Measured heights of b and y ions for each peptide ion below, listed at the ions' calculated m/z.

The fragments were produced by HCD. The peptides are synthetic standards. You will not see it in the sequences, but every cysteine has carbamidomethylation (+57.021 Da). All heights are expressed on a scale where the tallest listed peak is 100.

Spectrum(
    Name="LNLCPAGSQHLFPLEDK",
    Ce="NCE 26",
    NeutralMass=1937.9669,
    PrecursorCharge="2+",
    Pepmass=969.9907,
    mz=np.array([147.113, 228.134, 262.140, 341.218, 391.182, 501.249, 504.266, 601.319, 719.870, 748.388, 799.885, 839.424, 856.427, 861.472, 896.938, 913.449, 941.451, 998.531, 1078.510, 1126.589, 1191.594, 1213.621, 1270.643, 1338.662, 1341.680, 1438.733, 1598.763]),
    intensity=np.array([3, 38, 14, 42, 9, 28, 3, 100, 45, 31, 45, 5, 30, 9, 5, 14, 3, 13, 9, 3, 25, 4, 16, 48, 3, 70, 3]),
    annotation=["y1", "b2", "y2", "b3", "y3", "b4", "y4", "y5", "y13(2+)", "y6", "y14(2+)", "b15(2+)", "y15(2+)", "y7", "b16(2+)", "y16(2+)", "b9", "y8", "b10", "y9", "b11", "y10", "y11", "b12", "y12", "y13", "y14"]
)

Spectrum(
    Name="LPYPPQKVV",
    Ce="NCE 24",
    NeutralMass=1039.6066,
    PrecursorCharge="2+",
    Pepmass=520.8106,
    mz=np.array([118.086, 211.144, 217.155, 334.211, 345.250, 374.207, 412.737, 415.742, 462.271, 464.269, 471.260, 570.361, 667.414, 696.372, 824.466, 830.477, 923.535, 927.530]),
    intensity=np.array([19, 31, 14, 13, 4, 37, 14, 29, 75, 62, 7, 16, 100, 15, 33, 31, 11, 6]),
    annotation=["y1", "b2", "y2", "y6(2+)", "y3", "b3", "b7(2+)", "y7(2+)", "b8(2+)", "y8(2+)", "b4", "y5", "y6", "b6", "b7", "y7", "b8", "y8"]
)

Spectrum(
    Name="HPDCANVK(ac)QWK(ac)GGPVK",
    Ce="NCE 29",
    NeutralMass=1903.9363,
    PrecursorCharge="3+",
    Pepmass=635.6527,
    mz=np.array([147.113, 235.119, 291.110, 314.195, 343.234, 348.132, 397.666, 400.255, 407.235, 457.277, 471.264, 482.719, 510.177, 556.317, 581.214, 605.851, 627.382, 695.257, 794.325, 813.462, 941.520, 964.431, 1092.489, 1111.626, 1210.694, 1278.568]),
    intensity=np.array([29, 24, 4, 2, 18, 6, 6, 18, 9, 77, 3, 4, 15, 15, 10, 3, 53, 42, 72, 100, 92, 19, 16, 30, 2, 6]),
    annotation=["y1", "b2", "b5(2+)", "y6(2+)", "y3", "b6(2+)", "b7(2+)", "y4", "y7(2+)", "y5", "y8(2+)", "b8(2+)", "b4", "y9(2+)", "b5", "y10(2+)", "y6", "b6", "b7", "y7", "y8", "b8", "b9", "y9", "y10", "b10"]
)

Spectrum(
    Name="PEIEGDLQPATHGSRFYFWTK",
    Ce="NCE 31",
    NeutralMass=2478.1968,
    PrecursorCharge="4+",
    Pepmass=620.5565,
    mz=np.array([147.113, 227.103, 248.160, 340.187, 434.240, 443.556, 469.229, 477.239, 526.251, 533.269, 581.308, 596.301, 641.278, 664.830, 715.354, 750.873, 754.362, 799.399, 863.428, 1005.995, 1070.516, 1191.595]),
    intensity=np.array([14, 27, 11, 14, 5, 1, 12, 1, 3, 26, 3, 3, 61, 8, 15, 10, 10, 100, 1, 2, 2, 2]),
    annotation=["y1", "b2", "y2", "b3", "y3", "y10(3+)", "b4", "y11(3+)", "b5", "y13(3+)", "y4", "y9(2+)", "b6", "y10(2+)", "y11(2+)", "y12(2+)", "b7", "y13(2+)", "y14(2+)", "y17(2+)", "y18(2+)", "y9"]
)